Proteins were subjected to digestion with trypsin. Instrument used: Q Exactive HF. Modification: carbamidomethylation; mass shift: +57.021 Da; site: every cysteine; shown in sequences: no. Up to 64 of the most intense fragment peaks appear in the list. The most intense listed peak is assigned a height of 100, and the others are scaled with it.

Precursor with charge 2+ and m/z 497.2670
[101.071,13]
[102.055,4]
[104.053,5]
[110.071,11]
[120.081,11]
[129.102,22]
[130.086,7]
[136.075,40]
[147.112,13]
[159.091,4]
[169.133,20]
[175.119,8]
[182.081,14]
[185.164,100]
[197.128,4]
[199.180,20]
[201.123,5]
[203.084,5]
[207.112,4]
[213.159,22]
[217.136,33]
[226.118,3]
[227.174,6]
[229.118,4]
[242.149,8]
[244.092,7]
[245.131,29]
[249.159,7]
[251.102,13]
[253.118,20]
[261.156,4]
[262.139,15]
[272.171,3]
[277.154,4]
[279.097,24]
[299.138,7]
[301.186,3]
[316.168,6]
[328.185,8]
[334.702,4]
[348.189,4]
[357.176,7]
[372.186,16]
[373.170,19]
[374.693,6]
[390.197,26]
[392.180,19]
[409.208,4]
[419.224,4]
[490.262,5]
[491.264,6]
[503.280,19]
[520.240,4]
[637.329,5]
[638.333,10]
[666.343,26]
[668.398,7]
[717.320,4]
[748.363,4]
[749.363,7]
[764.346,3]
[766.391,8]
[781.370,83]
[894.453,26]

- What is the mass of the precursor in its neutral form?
  A neutral mass of 992.519 Da follows from (m/z − 1.00728) × 2.

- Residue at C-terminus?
  Lysine, i.e. K.

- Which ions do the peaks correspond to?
    147.112 y1
  262.139 y2
  390.197 y3
  503.280 y4
  666.343 y5
  781.370 y6
  894.453 y7
  213.159 b2
  328.185 b3
  129.102 y1-18
  130.086 y1-17
  372.186 y3-18
  373.170 y3-17
  764.346 y6-17
  185.164 a2
  201.123 internal LD-28
  229.118 internal LD
  242.149 internal IQ
  244.092 internal QD
  249.159 internal YI-28
  251.102 internal DY-28
  277.154 internal YI
  279.097 internal DY
  357.176 internal IQD
  392.180 internal LDY
  520.240 internal DYIQ
  101.071 immonium Q
  136.075 immonium Y

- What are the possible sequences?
  VLDYIQDK
Certainty: 0.99

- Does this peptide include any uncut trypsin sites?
  No.

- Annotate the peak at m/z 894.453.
  The peak at m/z 894.453 comes from y7, that is, the last 7 residues (LDYIQDK), charge 1+.

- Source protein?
  Uncharacterized protein LOC116307851 (LOC116307851, A0A6P8J899, Actinia tenebrosa), residues 129 to 136.

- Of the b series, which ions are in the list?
  b2 and b3.